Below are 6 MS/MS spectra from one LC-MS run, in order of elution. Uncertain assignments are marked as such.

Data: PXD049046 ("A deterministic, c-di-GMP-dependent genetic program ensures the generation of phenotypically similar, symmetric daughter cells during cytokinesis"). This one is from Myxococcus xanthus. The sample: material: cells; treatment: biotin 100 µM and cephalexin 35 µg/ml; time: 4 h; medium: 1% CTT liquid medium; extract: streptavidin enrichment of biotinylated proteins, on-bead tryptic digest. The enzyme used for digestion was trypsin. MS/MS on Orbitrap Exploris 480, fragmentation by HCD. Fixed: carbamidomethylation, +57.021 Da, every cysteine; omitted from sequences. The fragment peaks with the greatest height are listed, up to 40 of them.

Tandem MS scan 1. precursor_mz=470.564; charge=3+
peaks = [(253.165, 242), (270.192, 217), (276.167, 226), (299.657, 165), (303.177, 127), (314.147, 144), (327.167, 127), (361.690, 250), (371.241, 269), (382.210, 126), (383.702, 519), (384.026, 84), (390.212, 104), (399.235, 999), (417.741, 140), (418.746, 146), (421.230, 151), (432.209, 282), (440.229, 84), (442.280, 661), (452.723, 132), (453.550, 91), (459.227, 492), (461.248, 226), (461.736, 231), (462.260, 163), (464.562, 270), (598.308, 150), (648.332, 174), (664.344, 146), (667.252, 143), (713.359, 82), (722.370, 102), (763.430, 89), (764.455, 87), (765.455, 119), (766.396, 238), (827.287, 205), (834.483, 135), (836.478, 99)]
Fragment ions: 299.657 y6++ | 303.177 y3+ | 383.702 y8++ | 390.212 y4+ | 461.248 y5+ | 464.562 parent-H2O+++ | 598.308 y6+ | 766.396 y8+
Possible sequences:
  QEETGVPAHASAGR, probability 0.90
Mods: none
Bond coverage: 5 of 13
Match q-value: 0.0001

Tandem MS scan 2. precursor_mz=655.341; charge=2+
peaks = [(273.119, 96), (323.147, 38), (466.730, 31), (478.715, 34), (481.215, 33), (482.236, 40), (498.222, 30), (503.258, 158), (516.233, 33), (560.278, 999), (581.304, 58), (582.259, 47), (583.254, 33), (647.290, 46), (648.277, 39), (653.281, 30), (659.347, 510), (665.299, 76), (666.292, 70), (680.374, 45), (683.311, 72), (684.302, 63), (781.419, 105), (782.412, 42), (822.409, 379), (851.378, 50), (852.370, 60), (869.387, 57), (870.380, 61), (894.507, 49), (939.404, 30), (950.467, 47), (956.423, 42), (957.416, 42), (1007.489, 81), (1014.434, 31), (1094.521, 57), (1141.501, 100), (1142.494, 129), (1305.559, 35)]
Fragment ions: 482.236 y4+ | 581.304 y5+ | 680.374 y6+ | 781.419 y7+ | 894.507 y8+
Possible sequences:
  EGTQLTVVSYGR, probability 0.90
Mods: none
Bond coverage: 5 of 11
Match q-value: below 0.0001
Likely also present: NAHSATTWSGQYVGGAEAR/3 at m/z 654.97, with 323.147 b3+ | 481.215 b5+ | 503.258 y5+ | 560.278 y6+ | 582.259 b6+ | 659.347 y7+ | 683.311 b7+ | 822.409 y8+ | 869.387 b8+ | 950.467 y9+ | 956.423 b9+ | 1007.489 y10+ | 1094.521 y11+ | 1141.501 b11+

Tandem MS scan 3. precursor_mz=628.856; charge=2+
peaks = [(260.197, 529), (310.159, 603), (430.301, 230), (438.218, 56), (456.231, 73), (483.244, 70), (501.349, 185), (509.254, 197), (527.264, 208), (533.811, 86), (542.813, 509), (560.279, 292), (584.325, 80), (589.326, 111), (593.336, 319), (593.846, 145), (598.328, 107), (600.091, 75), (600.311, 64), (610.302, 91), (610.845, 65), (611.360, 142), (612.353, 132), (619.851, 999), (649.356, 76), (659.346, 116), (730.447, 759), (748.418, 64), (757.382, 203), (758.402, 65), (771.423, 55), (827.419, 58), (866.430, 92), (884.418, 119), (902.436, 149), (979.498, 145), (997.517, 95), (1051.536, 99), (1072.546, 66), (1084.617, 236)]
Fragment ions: 260.197 y2+ | 501.349 y4+ | 619.851 parent-H2O++ | 866.430 b7-H2O+ | 884.418 b7+ | 979.498 b8-H2O+ | 997.517 b8+
Possible sequences:
  WPMLLDQLLK, probability 0.90
Mods: none
Bond coverage: 3 of 9
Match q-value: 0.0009

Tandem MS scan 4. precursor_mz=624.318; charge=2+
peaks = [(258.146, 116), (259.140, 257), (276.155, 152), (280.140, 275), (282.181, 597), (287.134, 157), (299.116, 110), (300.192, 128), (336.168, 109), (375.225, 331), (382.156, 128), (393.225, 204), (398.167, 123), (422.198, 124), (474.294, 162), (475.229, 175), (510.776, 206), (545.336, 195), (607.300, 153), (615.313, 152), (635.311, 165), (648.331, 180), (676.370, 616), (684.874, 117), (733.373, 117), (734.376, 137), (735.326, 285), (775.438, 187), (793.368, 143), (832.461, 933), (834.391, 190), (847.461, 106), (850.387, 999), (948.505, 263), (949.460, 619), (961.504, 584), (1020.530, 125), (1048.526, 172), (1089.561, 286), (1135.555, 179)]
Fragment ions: 258.146 y2-H2O+ | 259.140 a4+ | 276.155 y2+ | 287.134 b4+ | 375.225 y3+ | 398.167 b5-H2O+ | 474.294 y4+ | 545.336 y5+ | 615.313 parent-H2O++ | 676.370 y6+ | 775.438 y7+ | 832.461 y8+ | 961.504 y9+ | 1089.561 y11+
Possible sequences:
  GTGAEGVMAVVEK, probability 0.99
Mods: none
Bond coverage: 9 of 12
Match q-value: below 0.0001

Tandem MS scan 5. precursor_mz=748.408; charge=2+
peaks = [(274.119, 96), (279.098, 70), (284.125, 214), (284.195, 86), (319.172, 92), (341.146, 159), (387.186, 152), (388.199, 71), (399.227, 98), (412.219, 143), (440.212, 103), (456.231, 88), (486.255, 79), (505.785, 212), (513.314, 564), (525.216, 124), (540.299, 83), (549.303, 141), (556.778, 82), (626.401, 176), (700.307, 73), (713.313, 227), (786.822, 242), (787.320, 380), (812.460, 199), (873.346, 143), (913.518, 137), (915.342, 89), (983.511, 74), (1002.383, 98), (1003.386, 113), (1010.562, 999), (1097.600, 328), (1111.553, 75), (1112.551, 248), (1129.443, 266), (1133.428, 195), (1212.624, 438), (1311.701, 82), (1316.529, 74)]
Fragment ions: 284.195 b3+ | 399.227 b4+ | 486.255 b5+ | 505.785 y10++ | 513.314 y5+ | 540.299 y11-H2O++ | 549.303 y11++ | 626.401 y6+ | 812.460 y8+ | 913.518 y9+ | 983.511 b10+ | 1010.562 y10+ | 1097.600 y11+ | 1212.624 y12+ | 1311.701 y13+
Possible sequences:
  LAVDSPTGEIPGALR, probability 0.99
Mods: none
Bond coverage: 8 of 14
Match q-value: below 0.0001
Likely also present: ICTHGDCAVDWVPADGVMECPCHGSR/4 at m/z 747.31, with 319.172 y3+ | 456.231 y4+ | 713.313 y6+ | 873.346 y7+ | 915.342 b8+ | 1129.443 b10+ | 1133.428 y9+

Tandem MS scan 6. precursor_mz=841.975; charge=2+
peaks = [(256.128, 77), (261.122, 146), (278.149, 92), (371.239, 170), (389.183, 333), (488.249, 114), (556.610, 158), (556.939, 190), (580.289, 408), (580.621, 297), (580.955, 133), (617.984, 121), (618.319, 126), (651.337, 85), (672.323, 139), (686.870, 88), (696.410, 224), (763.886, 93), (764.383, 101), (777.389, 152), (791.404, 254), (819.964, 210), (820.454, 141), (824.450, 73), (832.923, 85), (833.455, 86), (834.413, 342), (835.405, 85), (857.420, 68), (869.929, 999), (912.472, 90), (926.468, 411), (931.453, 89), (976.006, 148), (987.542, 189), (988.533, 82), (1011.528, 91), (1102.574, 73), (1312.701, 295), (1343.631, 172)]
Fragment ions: 371.239 b3+ | 696.410 b6+ | 833.455 parent-NH3++ | 987.542 y9+ | 1102.574 y10+ | 1312.701 y12+
Possible sequences:
  TLRPLDEEAILASVR, probability 0.60